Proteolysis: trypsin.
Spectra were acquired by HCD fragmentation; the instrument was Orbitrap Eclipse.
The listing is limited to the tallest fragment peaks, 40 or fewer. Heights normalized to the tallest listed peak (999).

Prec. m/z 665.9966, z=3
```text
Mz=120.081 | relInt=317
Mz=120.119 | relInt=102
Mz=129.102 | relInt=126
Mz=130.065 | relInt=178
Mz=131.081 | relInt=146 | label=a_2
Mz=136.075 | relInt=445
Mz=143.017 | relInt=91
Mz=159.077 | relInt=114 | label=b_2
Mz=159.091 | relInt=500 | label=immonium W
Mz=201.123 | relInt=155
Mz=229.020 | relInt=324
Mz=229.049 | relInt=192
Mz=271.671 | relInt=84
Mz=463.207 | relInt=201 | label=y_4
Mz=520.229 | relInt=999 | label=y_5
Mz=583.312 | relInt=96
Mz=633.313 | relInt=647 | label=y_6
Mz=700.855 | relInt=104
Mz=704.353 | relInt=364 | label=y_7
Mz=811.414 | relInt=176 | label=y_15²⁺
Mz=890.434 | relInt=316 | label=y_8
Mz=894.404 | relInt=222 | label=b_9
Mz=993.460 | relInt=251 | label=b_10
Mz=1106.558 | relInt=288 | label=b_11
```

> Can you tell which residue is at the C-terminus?
Residue: arginine (R).

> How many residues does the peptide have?
It has 19 residues.

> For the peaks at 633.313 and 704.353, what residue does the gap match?
The distance between the peaks is 71.040, which fits the residue mass of alanine (A), 71.037.

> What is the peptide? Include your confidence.
SATDPVGHEVIWALGAGC[Carbamidomethyl]R, probability 99%

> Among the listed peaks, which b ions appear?
b2, b9, b10 and b11.

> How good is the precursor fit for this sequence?
Against the calculated m/z of 665.9950, the error is +2.4 ppm.

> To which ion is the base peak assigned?
It is y_5 at m/z 520.229: the last 5 residues (GAGCR), charge 1+.

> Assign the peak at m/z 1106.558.
The peak at m/z 1106.558 is assigned to b_11, which represents the first 11 residues (SATDPVGHEVI), charge 1+.